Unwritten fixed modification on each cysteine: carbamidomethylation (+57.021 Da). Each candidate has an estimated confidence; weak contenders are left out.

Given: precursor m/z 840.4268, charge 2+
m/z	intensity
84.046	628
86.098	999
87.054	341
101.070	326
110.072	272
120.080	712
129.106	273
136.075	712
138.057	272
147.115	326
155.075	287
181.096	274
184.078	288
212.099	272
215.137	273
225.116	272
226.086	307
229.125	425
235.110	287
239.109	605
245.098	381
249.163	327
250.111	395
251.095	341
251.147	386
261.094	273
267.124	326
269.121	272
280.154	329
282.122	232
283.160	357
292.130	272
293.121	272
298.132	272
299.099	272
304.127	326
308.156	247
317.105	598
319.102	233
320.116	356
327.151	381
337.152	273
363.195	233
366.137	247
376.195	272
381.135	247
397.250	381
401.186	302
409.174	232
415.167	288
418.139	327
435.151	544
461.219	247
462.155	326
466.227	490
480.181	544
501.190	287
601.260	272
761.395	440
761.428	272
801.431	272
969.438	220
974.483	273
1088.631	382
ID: DSNYLLSSFQQHLK
Probability: 0.90
Mods: none
Calculated monoisotopic mass: 1678.8315 Da
Precursor mass error: +4.5 ppm
Bonds covered: 5 of 13
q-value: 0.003
Peak labels:
84.046	imm Q-NH3
86.098	imm L/I
87.054	imm N
101.070	imm Q
110.072	imm H
120.080	imm F
136.075	imm Y
147.115	y1+
299.099	b3-H2O+
317.105	b3+
397.250	y3+
462.155	b4-H2O+
480.181	b4+
974.483	y8+

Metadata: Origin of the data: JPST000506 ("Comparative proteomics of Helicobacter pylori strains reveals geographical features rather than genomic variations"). Proteins were proteolysed with trypsin.